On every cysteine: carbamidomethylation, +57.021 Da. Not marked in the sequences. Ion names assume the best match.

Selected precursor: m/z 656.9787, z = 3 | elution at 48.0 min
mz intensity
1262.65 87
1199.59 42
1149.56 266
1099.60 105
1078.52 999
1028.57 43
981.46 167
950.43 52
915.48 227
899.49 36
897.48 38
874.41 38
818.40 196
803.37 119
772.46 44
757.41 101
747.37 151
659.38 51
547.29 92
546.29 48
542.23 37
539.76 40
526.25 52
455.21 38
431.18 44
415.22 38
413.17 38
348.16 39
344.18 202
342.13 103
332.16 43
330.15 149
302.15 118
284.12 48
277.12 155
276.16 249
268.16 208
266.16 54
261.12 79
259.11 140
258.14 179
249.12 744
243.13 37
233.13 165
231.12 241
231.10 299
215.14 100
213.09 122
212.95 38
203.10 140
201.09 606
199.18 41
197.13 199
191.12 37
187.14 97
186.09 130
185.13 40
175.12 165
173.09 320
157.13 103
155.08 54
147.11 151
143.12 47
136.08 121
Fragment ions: 147.11: y1 +K; 276.16: y2 +E; 547.29: y4 +RD; 747.37: y6 +AE; 818.40: y7 +A; 981.46: y8 +Y; 1078.52: y9 +P; 539.76: y9^2+; 1149.56: y10 +A; 1262.65: y11 +L; 277.12: b2 +EF; 348.16: b3 +A; 258.14: y2-H2O; 259.11: b2-H2O; 330.15: b3-H2O; 249.12: a2; 157.13: int. LA-CO; 173.09: int. AE-CO; 185.13: int. LA; 201.09: int. AE; 203.10: int. ET-CO; 213.09: int. ET-H2O; 231.10: int. ET; 243.13: int. EL; 332.16: int. APY; 344.18: int. TEL; 415.22: int. TELA; 431.18: int. AETE; 136.08: Y immonium
Ranking:
- EFAETELAPYAAERDEK (confidence 99%)
Chemical formula: C86H129N21O32; Monoisotopic mass: 1967.9113 Da; Precursor mass error: +1.5 ppm; Measured neutral mass: 1967.914 Da
Probable co-eluting peptide: LTAIGTPEAEALK, charge 2, m/z 657.37; its peaks: 215.14: b2; 757.41: y7; 915.48: y9; 1028.57: y10; 1099.60: y11

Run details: Species of origin: Microbacterium sp. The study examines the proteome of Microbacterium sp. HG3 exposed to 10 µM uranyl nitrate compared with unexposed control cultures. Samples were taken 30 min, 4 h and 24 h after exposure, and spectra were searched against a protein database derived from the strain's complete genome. Recorded for this sample: strain: HG3. Peptides were produced with trypsin as the protease. Measurements were performed with Q Exactive HF as the instrument.